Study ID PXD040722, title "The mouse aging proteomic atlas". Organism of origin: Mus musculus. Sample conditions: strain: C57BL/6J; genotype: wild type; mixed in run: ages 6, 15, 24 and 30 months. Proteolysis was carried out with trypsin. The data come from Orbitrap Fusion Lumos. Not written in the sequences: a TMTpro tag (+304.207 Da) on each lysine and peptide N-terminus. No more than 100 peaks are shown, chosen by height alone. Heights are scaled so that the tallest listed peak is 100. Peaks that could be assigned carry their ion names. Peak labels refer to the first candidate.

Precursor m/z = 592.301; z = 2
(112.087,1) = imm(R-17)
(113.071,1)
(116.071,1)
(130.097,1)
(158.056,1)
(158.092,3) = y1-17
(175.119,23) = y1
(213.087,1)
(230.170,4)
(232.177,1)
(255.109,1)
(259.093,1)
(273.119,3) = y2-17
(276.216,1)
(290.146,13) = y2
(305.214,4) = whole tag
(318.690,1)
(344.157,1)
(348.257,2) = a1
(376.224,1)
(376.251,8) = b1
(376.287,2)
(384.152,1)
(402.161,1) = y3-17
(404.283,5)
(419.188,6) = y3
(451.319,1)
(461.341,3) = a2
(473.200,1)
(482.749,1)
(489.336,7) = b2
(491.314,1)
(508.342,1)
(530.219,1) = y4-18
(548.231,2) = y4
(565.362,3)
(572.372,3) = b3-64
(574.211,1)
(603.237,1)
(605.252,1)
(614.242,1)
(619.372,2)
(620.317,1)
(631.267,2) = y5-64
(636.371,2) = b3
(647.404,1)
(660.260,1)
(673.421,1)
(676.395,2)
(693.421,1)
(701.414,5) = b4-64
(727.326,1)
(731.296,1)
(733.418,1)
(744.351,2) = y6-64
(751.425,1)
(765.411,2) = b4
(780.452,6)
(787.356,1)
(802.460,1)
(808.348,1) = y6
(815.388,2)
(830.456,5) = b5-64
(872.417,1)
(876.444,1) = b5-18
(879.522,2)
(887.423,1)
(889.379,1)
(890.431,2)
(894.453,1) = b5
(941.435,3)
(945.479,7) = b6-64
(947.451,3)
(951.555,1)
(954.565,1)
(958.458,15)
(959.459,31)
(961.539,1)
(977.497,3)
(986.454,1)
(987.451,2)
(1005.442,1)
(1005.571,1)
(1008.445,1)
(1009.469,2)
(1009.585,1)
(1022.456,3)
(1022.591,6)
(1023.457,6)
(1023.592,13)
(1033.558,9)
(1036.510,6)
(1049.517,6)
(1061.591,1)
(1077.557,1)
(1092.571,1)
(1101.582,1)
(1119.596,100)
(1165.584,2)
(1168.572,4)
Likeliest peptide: ALM(+15.99)EEDR [secure]
Molecular formula: C42[13C]7H83N11[15N]2O18S; Theoretical neutral mass: 1182.5875 Da; Bond coverage: 6 of 6; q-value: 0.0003; Protein: Glutamyl aminopeptidase (Enpep, P16406); Position in protein: 100-106; Protein's organism: Mus musculus; Precursor neutral mass: 1182.587 Da; Order not shown by the fragments: none